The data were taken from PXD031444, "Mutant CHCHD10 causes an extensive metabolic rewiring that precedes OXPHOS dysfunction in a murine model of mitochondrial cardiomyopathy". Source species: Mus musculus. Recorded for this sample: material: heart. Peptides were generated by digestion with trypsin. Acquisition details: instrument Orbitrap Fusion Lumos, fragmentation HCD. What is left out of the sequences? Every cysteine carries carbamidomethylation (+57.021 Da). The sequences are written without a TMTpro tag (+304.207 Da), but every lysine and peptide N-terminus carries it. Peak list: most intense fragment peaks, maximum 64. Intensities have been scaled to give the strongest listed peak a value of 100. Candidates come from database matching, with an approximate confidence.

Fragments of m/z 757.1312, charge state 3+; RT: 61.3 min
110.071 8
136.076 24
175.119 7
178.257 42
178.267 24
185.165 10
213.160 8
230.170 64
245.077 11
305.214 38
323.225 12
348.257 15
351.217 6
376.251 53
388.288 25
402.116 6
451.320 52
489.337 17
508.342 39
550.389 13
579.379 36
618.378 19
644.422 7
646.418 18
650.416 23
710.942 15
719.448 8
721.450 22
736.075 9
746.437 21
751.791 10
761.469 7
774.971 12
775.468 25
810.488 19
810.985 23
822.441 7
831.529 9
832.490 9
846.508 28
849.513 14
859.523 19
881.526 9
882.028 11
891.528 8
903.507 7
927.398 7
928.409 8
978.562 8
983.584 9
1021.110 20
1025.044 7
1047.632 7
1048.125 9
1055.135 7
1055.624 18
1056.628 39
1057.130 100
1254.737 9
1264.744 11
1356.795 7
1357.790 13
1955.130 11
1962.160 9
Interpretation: AIEQLKEQAAAGK, 99%
PTMs: only the fixed ones
Elemental formula: C82[13C]21H176N20[15N]6O29
Calculated monoisotopic mass: 2268.3623 Da
Mass error: +4.2 ppm
Share of listed intensity explained: 43%
Bond coverage: 12 of 12
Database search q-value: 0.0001
Source protein: Eukaryotic translation initiation factor 2A (Eif2a, Q8BJW6)
Location: 542-554
Protein's organism: Mus musculus
Measured neutral mass: 2268.372 Da
Residues whose order the peaks leave open: none
Assignments:
tag ion: 305.214
a1+: 348.257
b1+: 376.251
y1+: 451.320
b2+: 489.337
y2+: 508.342
y3+: 579.379
b3+: 618.378
b6++: 646.418
y4+: 650.416
b7++: 710.942
y5+: 721.450
b4+: 746.437
b8++: 774.971
b9++: 810.488
b9++ M+1: 810.985
a5+: 831.529
y6-NH3+: 832.490
y6+: 849.513
b5+: 859.523
b11++: 881.526
y11-H2O++: 882.028
y7+: 978.562